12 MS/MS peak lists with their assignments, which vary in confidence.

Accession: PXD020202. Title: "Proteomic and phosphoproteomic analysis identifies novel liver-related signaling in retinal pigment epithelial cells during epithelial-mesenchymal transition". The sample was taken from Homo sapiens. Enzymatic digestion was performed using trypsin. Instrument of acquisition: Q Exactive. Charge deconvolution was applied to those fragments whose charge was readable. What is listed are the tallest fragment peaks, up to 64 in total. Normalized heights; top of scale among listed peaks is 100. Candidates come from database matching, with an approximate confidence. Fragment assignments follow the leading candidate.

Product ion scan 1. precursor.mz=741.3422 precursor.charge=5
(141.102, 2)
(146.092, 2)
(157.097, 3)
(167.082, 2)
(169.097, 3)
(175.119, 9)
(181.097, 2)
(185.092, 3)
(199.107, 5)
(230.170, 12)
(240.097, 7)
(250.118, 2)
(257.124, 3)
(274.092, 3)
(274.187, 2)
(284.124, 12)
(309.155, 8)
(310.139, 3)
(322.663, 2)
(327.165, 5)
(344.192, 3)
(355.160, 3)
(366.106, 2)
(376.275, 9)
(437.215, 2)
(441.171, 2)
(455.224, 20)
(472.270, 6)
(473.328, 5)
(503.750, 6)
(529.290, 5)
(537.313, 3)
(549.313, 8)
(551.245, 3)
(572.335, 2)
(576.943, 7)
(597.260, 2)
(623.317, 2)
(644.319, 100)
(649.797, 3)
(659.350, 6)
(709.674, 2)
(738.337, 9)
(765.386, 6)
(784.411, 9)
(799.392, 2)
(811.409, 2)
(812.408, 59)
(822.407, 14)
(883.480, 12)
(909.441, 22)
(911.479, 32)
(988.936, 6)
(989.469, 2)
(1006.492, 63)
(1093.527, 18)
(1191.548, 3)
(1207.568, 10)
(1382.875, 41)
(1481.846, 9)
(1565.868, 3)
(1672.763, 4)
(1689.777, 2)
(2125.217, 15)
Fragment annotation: 175.119 = y1 +R, 274.187 = y2 +V, 549.313 = y4 +QF, 765.386 = y6 +SE, 822.407 = y7 +G, 909.441 = y8 +S, 455.224 = y8²⁺, 1006.492 = y9 +P, 503.750 = y9²⁺, 1093.527 = y10 +S, 1207.568 = y11 +N, 1689.777 = y15, 472.270 = b3 +[+229.1629]-GGQ, 529.290 = b4 +G, 644.319 = b5 +D, 812.408 = b7 +PA, 911.479 = b8 +V, 989.469 = y9-NH3, 1672.763 = y15-NH3, 784.411 = a7, 883.480 = a8, 141.102 = int. PA-CO, 157.097 = int. PS-CO, 167.082 = int. PS-H2O, 169.097 = int. PA, 181.097 = int. PT-H2O, 185.092 = int. PS, 199.107 = int. PT, 257.124 = int. QQ, 284.124 = int. DPA, 309.155 = int. PTQ-H2O, 327.165 = int. PTQ, 355.160 = int. PEQ, 366.106 = int. PST[+79.9663], 597.260 = int. PEQQN, 623.317 = int. PTQQPA, 230.170 = intact tag
Best match: [+229.1629]-GGQGDPAVPTQQPADPST[+79.9663]PEQQNSPSGSEQFVR 0.45; or [+229.1629]-GGQGDPAVPT[+79.9663]QQPADPSTPEQQNSPSGSEQFVR 0.20; or [+229.1629]-GGQGDPAVPTQQPADPS[+79.9663]TPEQQNSPSGSEQFVR 0.20
These differ only in where the modification sits.
Protein: Zinc finger protein 185 (ZNF185, O15231)
Organism: Homo sapiens

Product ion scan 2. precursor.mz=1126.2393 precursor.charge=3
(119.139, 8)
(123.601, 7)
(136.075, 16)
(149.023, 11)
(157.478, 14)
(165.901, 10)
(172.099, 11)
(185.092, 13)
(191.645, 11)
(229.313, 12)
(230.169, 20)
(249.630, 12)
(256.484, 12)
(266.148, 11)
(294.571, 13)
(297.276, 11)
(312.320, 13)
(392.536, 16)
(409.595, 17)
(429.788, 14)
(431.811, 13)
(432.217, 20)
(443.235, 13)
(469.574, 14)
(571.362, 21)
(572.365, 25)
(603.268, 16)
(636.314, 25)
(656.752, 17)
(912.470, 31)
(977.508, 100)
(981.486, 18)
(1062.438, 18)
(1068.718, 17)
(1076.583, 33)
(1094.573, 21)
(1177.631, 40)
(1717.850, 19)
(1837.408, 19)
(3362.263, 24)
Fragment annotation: 443.235 = y4, 603.268 = y5 +C[+57.0215], 912.470 = y8 +PVI, 571.362 = b3 +[+229.1629]-LLD, 977.508 = b6 +EYN, 1076.583 = b7 +V, 1177.631 = b8 +T, 981.486 = y9-H3PO4, 1062.438 = y9-NH3, 1094.573 = y10-H3PO4, 185.092 = int. PS, 136.075 = Y immonium, 230.169 = intact tag
Best match: [+229.1629]-LLDEYNVTPSPPGTVLTSALS[+79.9663]PVIC[+57.0215]GPNR 0.90
PTMs: a TMT 6/10/11-plex tag on the N-terminus, phosphorylation on S21 and carbamidomethylation on C25
Precursor error: -0.8 ppm
Backbone bonds with an ion: 7 of 28
Protein: Neurogenic locus notch homolog protein 2 (NOTCH2, Q04721)
Organism: Homo sapiens
Order taken from the database: L1-D3, E4-N6, P9-S21, P22-I24, G26-R29

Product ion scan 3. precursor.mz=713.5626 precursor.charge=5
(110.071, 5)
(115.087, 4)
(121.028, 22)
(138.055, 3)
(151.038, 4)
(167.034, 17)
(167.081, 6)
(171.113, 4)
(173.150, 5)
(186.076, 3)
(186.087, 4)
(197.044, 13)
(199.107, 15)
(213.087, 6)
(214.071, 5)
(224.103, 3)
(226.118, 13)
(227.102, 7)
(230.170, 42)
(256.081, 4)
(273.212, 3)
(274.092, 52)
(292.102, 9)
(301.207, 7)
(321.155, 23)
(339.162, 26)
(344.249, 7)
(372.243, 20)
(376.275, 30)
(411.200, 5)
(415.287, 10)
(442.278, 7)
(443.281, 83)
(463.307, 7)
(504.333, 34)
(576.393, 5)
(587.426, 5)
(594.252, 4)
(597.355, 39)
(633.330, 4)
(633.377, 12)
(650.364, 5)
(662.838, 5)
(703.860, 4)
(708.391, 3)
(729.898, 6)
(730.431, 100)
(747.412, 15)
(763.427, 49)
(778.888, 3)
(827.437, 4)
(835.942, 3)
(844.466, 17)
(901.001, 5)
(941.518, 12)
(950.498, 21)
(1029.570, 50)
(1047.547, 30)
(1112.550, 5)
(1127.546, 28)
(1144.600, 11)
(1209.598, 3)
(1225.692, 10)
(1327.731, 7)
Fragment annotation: 376.275 = y1 +K[+229.1629], 504.333 = y2 +Q, 633.377 = y3 +E, 730.431 = y4 +P, 587.426 = b1 +[+229.1629]-K[+229.1629], 1127.546 = b6, 778.888 = b10²⁺, 1029.570 = b6-H3PO4, 729.898 = b10-H3PO4²⁺, 835.942 = b12-H3PO4²⁺, 411.200 = int. PQNA, 230.170 = intact tag
Best match: [+229.1629]-K[+229.1629]NSS[+79.9663]GDLTTNPDPQNAAEPTGTVPEQK[+229.1629] 0.50; or [+229.1629]-K[+229.1629]NS[+79.9663]SGDLTTNPDPQNAAEPTGTVPEQK[+229.1629] 0.40
These differ only in where the modification sits.
Protein: Cyclic nucleotide-gated channel beta-3 (CNGB3, Q9NQW8)
Organism: Homo sapiens

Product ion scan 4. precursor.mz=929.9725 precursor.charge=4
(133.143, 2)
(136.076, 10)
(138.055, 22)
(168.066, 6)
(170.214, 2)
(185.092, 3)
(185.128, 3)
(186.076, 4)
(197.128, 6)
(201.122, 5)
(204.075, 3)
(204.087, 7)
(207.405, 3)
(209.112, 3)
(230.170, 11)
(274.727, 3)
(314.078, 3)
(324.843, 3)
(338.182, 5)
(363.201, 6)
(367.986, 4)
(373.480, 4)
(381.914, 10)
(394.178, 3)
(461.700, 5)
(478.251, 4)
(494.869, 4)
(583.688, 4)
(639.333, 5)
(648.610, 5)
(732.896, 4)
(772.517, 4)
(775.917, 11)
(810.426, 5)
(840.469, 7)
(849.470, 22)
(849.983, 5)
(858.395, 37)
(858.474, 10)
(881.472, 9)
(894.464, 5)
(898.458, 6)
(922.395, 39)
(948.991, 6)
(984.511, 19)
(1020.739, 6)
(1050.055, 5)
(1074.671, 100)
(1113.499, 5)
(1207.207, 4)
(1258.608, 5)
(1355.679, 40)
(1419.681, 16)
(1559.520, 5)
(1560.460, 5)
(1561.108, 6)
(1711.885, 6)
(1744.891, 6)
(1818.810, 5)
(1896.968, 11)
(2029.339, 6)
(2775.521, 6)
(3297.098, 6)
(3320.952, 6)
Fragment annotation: 922.395 = y8, 461.700 = y8²⁺, 1419.681 = y13, 775.917 = b9²⁺, 1050.055 = b14²⁺, 858.395 = y8-CH4SO, 1355.679 = y13-CH4SO, 1074.671 = b5-H3PO4, 1896.968 = b12-H2O, 948.991 = b12-H2O²⁺, 984.511 = b13-H2O²⁺, 136.076 = Y immonium, 230.170 = intact tag
Best match: [+229.1629]-LQYK[+229.1629]T[+79.9663]PPPSYNSALAQPVTTVPSM[+15.9949]GETER 0.35; or [+229.1629]-LQYK[+229.1629]TPPPSY[+79.9663]NSALAQPVTTVPSM[+15.9949]GETER 0.10; or [+229.1629]-LQY[+79.9663]K[+229.1629]TPPPSYNSALAQPVTTVPSM[+15.9949]GETER 0.05; or another sequence or form 0.50
These differ only in where the modification sits.

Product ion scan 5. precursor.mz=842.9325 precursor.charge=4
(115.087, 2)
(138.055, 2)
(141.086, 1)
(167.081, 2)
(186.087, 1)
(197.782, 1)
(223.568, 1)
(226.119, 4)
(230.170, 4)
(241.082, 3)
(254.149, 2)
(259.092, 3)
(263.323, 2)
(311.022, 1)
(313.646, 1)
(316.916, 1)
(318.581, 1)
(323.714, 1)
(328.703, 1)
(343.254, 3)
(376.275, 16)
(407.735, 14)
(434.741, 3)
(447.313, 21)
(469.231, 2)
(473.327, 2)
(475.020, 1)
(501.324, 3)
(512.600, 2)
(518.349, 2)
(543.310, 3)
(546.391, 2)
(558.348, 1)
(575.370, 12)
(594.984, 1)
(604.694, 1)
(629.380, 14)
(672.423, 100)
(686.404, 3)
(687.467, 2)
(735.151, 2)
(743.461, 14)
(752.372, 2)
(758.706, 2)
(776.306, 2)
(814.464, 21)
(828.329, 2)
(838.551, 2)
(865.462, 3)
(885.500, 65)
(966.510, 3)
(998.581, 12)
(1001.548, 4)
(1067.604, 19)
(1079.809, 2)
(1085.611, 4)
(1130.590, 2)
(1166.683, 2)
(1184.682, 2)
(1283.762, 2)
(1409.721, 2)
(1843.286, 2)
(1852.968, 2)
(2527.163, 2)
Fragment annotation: 376.275 = y1 +K[+229.1629], 447.313 = y2 +A, 575.370 = y3 +Q, 672.423 = y4 +P, 743.461 = y5 +A, 1001.548 = y7 +EE, 1130.590 = y8 +E, 343.254 = b1 +[+229.1629]-L, 501.324 = b3 +SA, 629.380 = b4 +Q, 686.404 = b5 +G, 814.464 = b6 +Q, 885.500 = b7 +A, 998.581 = b8 +I, 1085.611 = b9 +S, 1184.682 = b10 +V, 1283.762 = b11 +V, 558.348 = y3-NH3, 1067.604 = b9-H2O, 1166.683 = b10-H2O, 473.327 = a3, 186.087 = int. QG, 226.119 = int. PQ, 241.082 = int. EE-H2O, 259.092 = int. EE, 469.231 = int. PLEE, 230.170 = intact tag
Best match: [+229.1629]-LSAQGQAISVVGSLSSM[+15.9949]S[+79.9663]PLEEEAPQAK[+229.1629] 0.60; or [+229.1629]-LSAQGQAISVVGS[+79.9663]LSSM[+15.9949]SPLEEEAPQAK[+229.1629] 0.15; or [+229.1629]-LSAQGQAISVVGSLS[+79.9663]SM[+15.9949]SPLEEEAPQAK[+229.1629] 0.10; or [+229.1629]-LSAQGQAISVVGSLSS[+79.9663]M[+15.9949]SPLEEEAPQAK[+229.1629] 0.10
These differ only in where the modification sits.
Protein: Symplekin (SYMPK, Q92797)
Organism: Homo sapiens

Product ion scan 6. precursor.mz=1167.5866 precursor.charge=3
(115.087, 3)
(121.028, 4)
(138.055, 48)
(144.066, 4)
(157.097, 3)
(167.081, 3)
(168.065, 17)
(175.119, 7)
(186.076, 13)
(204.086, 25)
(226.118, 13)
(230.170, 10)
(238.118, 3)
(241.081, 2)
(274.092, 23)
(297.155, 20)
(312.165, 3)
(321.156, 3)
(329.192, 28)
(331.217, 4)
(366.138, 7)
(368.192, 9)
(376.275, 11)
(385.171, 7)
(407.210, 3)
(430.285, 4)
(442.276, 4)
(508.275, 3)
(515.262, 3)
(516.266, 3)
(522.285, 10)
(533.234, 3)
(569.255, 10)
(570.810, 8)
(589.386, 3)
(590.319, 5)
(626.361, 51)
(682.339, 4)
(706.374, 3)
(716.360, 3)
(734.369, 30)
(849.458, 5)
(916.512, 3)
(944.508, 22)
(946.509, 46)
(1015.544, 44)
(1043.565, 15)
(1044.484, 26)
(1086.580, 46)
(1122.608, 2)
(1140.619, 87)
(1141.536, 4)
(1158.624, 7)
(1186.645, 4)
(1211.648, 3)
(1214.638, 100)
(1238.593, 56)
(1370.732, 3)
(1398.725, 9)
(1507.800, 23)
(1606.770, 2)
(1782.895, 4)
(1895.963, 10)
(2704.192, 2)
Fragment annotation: 175.119 = y1 +R, 329.192 = y3 +PG, 442.276 = y4 +L, 626.361 = y6 +PS, 1044.484 = y10, 1141.536 = y11 +P, 1238.593 = y12 +P, 331.217 = b1 +[+229.1629]-T, 430.285 = b2 +V, 590.319 = b3 +C[+57.0215], 734.369 = b5 +GS, 944.508 = b7 +PL, 1015.544 = b8 +A, 1086.580 = b9 +A, 1214.638 = b10 +Q, 1398.725 = b12 +PS, 1782.895 = b16, 1895.963 = b17 +L, 312.165 = y3-NH3, 849.458 = y9-H3PO4, 946.509 = y10-H3PO4, 1043.565 = y11-H3PO4, 522.285 = y11-H3PO4²⁺, 1140.619 = y12-H3PO4, 570.810 = y12-H3PO4²⁺, 1211.648 = y13-H3PO4, 1507.800 = y16-H3PO4, 716.360 = b5-H2O, 706.374 = a5, 916.512 = a7, 1186.645 = a10, 1370.732 = a12, 226.118 = int. QP, 297.155 = int. AQP, 368.192 = int. AAQP, 385.171 = int. PSAE, 569.255 = int. PSPSAE, 230.170 = intact tag
Best match: [+229.1629]-TVC[+57.0215]GSPLAAQPSPSAELPQAAPPPPGS[+79.9663]PSLPGR 0.99
PTMs: a TMT 6/10/11-plex tag on the N-terminus, carbamidomethylation on C3 and phosphorylation on S27
Precursor error: +0.2 ppm
Backbone bonds with an ion: 18 of 32
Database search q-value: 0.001
Protein: Myocardin-related transcription factor A (MRTFA, Q969V6)
Organism: Homo sapiens
Order taken from the database: G4-S5, P6-L7, P11-S12, P13-E16, P18-A21, P24-S27, P28-S29, P31-G32

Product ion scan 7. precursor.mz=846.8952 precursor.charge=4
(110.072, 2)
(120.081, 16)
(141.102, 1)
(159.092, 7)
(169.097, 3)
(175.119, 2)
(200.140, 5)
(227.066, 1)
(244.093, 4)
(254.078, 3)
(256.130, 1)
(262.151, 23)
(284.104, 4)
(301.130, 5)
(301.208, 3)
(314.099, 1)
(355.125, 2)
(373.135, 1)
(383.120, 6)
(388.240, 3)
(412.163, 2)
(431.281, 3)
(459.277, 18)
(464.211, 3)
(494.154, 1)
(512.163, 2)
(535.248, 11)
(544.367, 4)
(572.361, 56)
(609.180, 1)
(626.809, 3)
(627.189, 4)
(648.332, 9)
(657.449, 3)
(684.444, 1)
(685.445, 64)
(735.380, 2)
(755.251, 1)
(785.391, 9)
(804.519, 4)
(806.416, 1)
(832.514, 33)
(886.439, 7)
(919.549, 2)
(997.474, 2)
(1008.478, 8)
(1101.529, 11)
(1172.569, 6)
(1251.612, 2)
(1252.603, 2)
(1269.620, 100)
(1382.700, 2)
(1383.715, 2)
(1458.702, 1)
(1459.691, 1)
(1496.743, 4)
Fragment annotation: 175.119 = y1 +R, 262.151 = y2 +S, 464.211 = y4 +SD, 535.248 = y5 +A, 648.332 = y6 +L, 785.391 = y7 +H, 886.439 = y8 +T, 1101.529 = y10 +SQ, 1172.569 = y11 +A, 1269.620 = y12 +P, 1382.700 = y13 +I, 1496.743 = y14 +N, 301.208 = b1 +[+229.1629]-A, 388.240 = b2 +S, 459.277 = b3 +A, 572.361 = b4 +L, 685.445 = b5 +L, 832.514 = b6 +F, 919.549 = b7 +S, 997.474 = y9-NH3, 1251.612 = y12-H2O, 1252.603 = y12-NH3, 431.281 = a3, 544.367 = a4, 657.449 = a5, 804.519 = a6, 141.102 = int. PA-CO, 169.097 = int. PA, 244.093 = int. DQ, 256.130 = int. PAS, 301.130 = int. WN, 355.125 = int. EDQ-H2O, 373.135 = int. EDQ, 110.072 = H immonium, 120.081 = F immonium, 159.092 = W immonium, 1383.715 = y13 isotope
Best match: [+229.1629]-ASALLFSS[+79.9663]DEEDQWNIPASQTHLASDSR 0.95
PTMs: a TMT 6/10/11-plex tag on the N-terminus and phosphorylation on S8
Precursor error: +0.2 ppm
Backbone bonds with an ion: 19 of 27
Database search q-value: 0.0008
Order taken from the database: S8-W14, S19-Q20, S25-D26

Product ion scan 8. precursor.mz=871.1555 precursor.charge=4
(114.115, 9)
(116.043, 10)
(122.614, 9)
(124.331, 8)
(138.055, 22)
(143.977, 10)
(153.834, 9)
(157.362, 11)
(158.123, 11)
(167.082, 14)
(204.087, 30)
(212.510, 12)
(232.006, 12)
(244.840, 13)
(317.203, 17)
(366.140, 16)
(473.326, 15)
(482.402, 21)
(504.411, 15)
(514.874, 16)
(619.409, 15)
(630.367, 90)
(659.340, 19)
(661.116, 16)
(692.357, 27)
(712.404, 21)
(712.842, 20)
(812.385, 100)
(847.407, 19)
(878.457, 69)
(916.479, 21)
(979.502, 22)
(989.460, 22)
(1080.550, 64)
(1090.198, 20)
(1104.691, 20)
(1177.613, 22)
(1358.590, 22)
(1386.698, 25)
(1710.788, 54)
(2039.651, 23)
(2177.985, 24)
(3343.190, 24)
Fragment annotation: 692.357 = y6, 878.457 = y8 +SV, 979.502 = y9 +T, 1080.550 = y10 +T, 1177.613 = y11 +P, 317.203 = b1 +[+229.1629]-S, 630.367 = b4 +LAE, 812.385 = b14²⁺, 1710.788 = b15 +S, 659.340 = y13-H3PO4²⁺, 989.460 = b18-H2O²⁺, 473.326 = a3
Best match: [+229.1629]-SLAEPGC[+57.0215]PTHGSAESPSTAAS[+79.9663]PTTSVSSLTER 0.60; or [+229.1629]-SLAEPGC[+57.0215]PTHGSAESPS[+79.9663]TAASPTTSVSSLTER 0.10; or [+229.1629]-SLAEPGC[+57.0215]PTHGSAESPST[+79.9663]AASPTTSVSSLTER 0.10; or another sequence or form 0.20
These differ only in where the modification sits.
Protein: Homeobox protein SIX3 (SIX3, O95343)
Organism: Homo sapiens

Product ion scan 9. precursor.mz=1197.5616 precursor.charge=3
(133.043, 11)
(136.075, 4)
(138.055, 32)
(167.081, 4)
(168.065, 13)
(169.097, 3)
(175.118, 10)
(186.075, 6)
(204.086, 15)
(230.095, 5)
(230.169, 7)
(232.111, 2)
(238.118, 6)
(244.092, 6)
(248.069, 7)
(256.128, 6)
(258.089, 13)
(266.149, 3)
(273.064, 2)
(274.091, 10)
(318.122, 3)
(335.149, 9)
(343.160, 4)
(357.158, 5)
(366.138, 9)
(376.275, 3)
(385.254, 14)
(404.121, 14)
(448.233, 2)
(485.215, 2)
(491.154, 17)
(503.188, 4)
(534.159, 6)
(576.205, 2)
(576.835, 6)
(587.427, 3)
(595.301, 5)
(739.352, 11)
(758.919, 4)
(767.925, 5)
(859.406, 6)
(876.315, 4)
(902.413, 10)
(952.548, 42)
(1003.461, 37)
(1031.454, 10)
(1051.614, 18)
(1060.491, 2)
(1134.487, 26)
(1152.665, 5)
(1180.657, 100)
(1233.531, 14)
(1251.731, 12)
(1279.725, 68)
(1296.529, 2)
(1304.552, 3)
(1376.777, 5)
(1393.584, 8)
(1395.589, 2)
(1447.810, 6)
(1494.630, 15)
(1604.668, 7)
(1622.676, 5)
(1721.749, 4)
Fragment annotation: 175.118 = y1 +R, 385.254 = y3 +PL, 587.427 = b1 +[+229.1629]-K[+229.1629], 952.548 = b4 +YSD, 1051.614 = b5 +V, 1180.657 = b6 +E, 1279.725 = b7 +V, 1376.777 = b8 +P, 1447.810 = b9 +A, 767.925 = b10²⁺ +S, 859.406 = y8-H3PO4, 1031.454 = y10-H3PO4, 1304.552 = y13-H3PO4, 758.919 = b10-H2O²⁺, 1152.665 = a6, 1251.731 = a7, 169.097 = int. PA, 238.118 = int. PAS-H2O, 256.128 = int. PAS, 133.043 = C(cam) immonium, 136.075 = Y immonium, 230.169 = intact tag
Best match: [+229.1629]-K[+229.1629]YSDVEVPASVTGYSFASDGDSGTC[+57.0215]S[+79.9663]PLR 0.75; or [+229.1629]-K[+229.1629]YSDVEVPASVTGYSFASDGDS[+79.9663]GTC[+57.0215]SPLR 0.15; or [+229.1629]-K[+229.1629]YSDVEVPASVTGYSFASDGDSGT[+79.9663]C[+57.0215]SPLR 0.05
These differ only in where the modification sits.
Protein: Alpha-adducin (ADD1, P35611)
Organism: Homo sapiens

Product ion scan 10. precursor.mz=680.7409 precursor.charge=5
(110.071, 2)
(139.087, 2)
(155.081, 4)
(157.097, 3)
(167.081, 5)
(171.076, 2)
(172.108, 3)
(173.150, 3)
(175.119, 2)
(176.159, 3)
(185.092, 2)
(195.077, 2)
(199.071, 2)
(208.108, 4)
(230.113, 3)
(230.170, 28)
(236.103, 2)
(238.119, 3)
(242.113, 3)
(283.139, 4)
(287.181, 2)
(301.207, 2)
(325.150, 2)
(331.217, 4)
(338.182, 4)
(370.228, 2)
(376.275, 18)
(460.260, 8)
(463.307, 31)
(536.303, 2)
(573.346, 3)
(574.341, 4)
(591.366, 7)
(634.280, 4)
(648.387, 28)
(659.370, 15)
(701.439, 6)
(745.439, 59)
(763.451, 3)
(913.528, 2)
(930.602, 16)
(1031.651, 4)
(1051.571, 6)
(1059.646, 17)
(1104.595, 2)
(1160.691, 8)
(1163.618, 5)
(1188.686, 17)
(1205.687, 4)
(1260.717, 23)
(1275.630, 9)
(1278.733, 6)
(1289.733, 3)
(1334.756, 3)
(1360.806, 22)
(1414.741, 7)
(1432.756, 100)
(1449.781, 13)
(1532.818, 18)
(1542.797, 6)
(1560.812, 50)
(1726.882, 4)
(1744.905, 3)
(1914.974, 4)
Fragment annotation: 376.275 = y1 +K[+229.1629], 463.307 = y2 +S, 591.366 = y3 +Q, 648.387 = y4 +G, 745.439 = y5 +P, 913.528 = y7 +PA, 331.217 = b1 +[+229.1629]-T, 460.260 = b2 +E, 573.346 = b3 +I, 930.602 = b4 +K[+229.1629], 1059.646 = b5 +E, 1188.686 = b6 +E, 659.370 = b7²⁺ +E, 1432.756 = b8 +D, 1560.812 = b9 +Q, 1744.905 = b11 +PS, 574.341 = y3-NH3, 287.181 = y3-H2O²⁺, 1414.741 = b8-H2O, 1542.797 = b9-H2O, 1726.882 = b11-H2O, 1914.974 = b13-H2O, 1031.651 = a5, 1160.691 = a6, 1532.818 = a9, 155.081 = int. PG, 157.097 = int. PS-CO, 167.081 = int. PS-H2O, 185.092 = int. PS, 230.113 = int. TQ, 283.139 = int. PGQ, 230.170 = intact tag
Best match: [+229.1629]-TEIK[+229.1629]EEEDQPSTSATQSS[+79.9663]PAPGQSK[+229.1629] 0.40; or [+229.1629]-TEIK[+229.1629]EEEDQPSTS[+79.9663]ATQSSPAPGQSK[+229.1629] 0.20; or [+229.1629]-TEIK[+229.1629]EEEDQPSTSATQS[+79.9663]SPAPGQSK[+229.1629] 0.10; or [+229.1629]-TEIK[+229.1629]EEEDQPST[+79.9663]SATQSSPAPGQSK[+229.1629] 0.10; or another sequence or form 0.20
These differ only in where the modification sits.

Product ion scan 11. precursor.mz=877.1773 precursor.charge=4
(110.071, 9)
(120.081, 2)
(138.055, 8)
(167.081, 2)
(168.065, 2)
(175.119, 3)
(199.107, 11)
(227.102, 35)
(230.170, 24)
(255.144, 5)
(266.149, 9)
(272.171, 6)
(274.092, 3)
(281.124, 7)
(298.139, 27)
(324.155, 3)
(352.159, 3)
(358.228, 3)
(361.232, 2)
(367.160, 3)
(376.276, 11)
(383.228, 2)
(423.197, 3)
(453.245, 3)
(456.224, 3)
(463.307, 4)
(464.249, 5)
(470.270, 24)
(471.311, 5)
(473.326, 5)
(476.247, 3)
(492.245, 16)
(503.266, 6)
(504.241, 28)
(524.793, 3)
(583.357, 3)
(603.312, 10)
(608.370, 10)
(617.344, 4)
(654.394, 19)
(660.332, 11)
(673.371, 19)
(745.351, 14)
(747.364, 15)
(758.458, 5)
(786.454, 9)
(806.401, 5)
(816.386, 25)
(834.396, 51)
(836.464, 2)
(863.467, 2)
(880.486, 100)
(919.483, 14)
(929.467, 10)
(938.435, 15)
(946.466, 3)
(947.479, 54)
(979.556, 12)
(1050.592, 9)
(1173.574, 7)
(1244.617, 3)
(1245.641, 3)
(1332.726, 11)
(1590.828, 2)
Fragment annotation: 175.119 = y1 +R, 272.171 = y2 +P, 470.270 = y4 +PT, 583.357 = y5 +I, 654.394 = y6 +A, 880.486 = y8 +PE, 979.556 = y9 +V, 1050.592 = y10 +A, 1332.726 = y13 +PNA, 504.241 = b2 +[+229.1629]-NC[+57.0215], 603.312 = b3 +V, 660.332 = b4 +G, 747.364 = b5 +S, 834.396 = b6 +S, 947.479 = b7 +L, 1173.574 = b9 +PE, 1244.617 = b10 +A, 255.144 = y2-NH3, 453.245 = y4-NH3, 863.467 = y8-NH3, 816.386 = b6-H2O, 929.467 = b7-H2O, 476.247 = a2, 806.401 = a6, 919.483 = a7, 199.107 = int. PT, 227.102 = int. PE, 266.149 = int. PPA, 298.139 = int. PEA, 324.155 = int. PEP, 383.228 = int. AIPT, 492.245 = int. PPAPE, 230.170 = intact tag
Best match: [+229.1629]-NC[+57.0215]VGSSLPEAS[+79.9663]PPAPEPSSPNAAVPEAIPTPR 0.50; or [+229.1629]-NC[+57.0215]VGSSLPEASPPAPEPSS[+79.9663]PNAAVPEAIPTPR 0.40; or [+229.1629]-NC[+57.0215]VGSSLPEASPPAPEPS[+79.9663]SPNAAVPEAIPTPR 0.10
These differ only in where the modification sits.
Protein: SCAN domain-containing protein 1 (SCAND1, P57086)
Organism: Homo sapiens

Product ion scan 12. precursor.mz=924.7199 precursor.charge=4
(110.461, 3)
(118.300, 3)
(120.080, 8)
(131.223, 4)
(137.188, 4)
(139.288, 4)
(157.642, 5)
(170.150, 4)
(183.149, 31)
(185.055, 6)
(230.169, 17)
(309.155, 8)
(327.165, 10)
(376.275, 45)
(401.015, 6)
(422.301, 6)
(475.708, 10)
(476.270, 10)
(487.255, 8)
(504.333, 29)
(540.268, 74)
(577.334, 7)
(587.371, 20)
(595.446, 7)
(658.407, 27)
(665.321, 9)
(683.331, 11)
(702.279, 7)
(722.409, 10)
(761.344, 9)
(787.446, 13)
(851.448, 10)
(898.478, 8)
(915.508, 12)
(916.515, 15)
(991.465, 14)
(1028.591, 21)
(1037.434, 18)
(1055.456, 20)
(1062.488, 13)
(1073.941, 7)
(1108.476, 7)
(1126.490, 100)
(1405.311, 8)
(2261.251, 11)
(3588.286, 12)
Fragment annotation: 376.275 = y1 +K[+229.1629], 504.333 = y2 +Q, 722.409 = y4 +AM[+15.9949], 851.448 = y5 +E, 540.268 = b2 +[+229.1629]-M[+15.9949]Y, 1055.456 = b7, 1126.490 = b8 +A, 587.371 = y3-CH4SO, 658.407 = y4-CH4SO, 787.446 = y5-CH4SO, 915.508 = y6-CH4SO, 1028.591 = y7-CH4SO, 476.270 = b2-CH4SO, 1037.434 = b7-H2O, 1062.488 = b8-CH4SO, 1108.476 = b8-H2O, 327.165 = int. PAGT, 487.255 = int. PLFE, 120.080 = F immonium, 230.169 = intact tag
Best match: [+229.1629]-M[+15.9949]YPTDDSAPLPAGTLDQPLFEVIQEAM[+15.9949]QK[+229.1629] 0.90
PTMs: a TMT 6/10/11-plex tag on the N-terminus, oxidation on M1, oxidation on M27 and a TMT 6/10/11-plex tag on K29
Precursor error: -0.3 ppm
Backbone bonds with an ion: 7 of 28
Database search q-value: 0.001
Protein: Glycogen debranching enzyme (AGL, P35573)
Organism: Homo sapiens
Order taken from the database: M1-Y2, P3-S7, P9-Q24, A26-M27